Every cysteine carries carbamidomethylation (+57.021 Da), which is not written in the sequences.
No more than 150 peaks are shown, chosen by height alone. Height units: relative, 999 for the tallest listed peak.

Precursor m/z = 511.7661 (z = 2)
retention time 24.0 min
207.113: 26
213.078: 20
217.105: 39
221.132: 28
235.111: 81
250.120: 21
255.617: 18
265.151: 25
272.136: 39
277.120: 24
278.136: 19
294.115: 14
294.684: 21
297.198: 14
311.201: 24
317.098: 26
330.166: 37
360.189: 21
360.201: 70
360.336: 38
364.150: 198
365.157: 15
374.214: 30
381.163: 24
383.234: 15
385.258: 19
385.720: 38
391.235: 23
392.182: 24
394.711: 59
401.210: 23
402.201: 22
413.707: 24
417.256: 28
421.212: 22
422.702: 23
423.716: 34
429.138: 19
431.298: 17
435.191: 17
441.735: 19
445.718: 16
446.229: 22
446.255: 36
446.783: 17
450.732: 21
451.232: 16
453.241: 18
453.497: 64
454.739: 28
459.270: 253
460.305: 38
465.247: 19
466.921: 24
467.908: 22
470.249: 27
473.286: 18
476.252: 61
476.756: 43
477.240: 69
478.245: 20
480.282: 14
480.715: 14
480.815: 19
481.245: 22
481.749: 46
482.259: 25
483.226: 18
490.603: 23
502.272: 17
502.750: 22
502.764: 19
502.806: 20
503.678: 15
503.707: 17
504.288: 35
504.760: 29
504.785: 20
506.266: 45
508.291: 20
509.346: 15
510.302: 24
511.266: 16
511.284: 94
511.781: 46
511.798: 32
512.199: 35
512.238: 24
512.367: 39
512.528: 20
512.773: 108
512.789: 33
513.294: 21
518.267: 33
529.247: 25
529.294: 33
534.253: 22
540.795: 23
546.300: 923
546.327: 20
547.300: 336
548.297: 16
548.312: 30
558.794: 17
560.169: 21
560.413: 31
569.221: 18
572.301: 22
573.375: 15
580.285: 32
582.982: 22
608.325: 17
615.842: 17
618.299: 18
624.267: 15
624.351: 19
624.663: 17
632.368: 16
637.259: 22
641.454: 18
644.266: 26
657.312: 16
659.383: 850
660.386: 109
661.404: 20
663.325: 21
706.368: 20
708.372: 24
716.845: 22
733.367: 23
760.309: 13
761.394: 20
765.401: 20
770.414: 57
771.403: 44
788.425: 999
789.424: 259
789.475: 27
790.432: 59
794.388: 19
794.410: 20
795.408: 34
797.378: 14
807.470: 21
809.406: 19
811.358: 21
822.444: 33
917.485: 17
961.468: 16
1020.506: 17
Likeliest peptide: AYELSVANR
Match confidence: firm, 99%
Also possible: n/a
Error: -1.6 ppm
Explained intensity: 60%
Cleavages seen: 6 of 8
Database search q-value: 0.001
Precursor neutral mass: 1021.518 Da
Cleavage: one end was not made by the enzyme
Order taken from the database: A7-R9
Peak identities:
mz,ion
788.425,y7
546.300,y5
659.383,y6
547.300,y5 M+1
789.424,y7 M+1
459.270,y4
364.150,b3
660.386,y6 M+1
235.111,b2
360.201,y3
477.240,b4
476.252,y8^2
394.711,y7^2
790.432,y7 M+2
770.414,y7-H2O
771.403,y7-NH3
476.756,y8^2 M+1
272.136,y2-NH3
330.166,int. ELS
207.113,a2
663.325,b6
478.245,b4 M+1
502.764,prec-H2O^2
365.157,b3 M+1

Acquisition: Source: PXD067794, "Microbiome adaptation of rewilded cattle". Origin (species): Bos taurus. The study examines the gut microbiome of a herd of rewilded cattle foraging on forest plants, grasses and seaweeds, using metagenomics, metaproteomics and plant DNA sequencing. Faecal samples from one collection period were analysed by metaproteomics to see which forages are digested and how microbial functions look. Sample details: material: feces; setting: rewilded free-ranging herd, forest and coastal foraging; extract: microbial cell protein, in-gel tryptic digest. The peptides result from digestion with trypsin. Spectrometer: timsTOF Pro.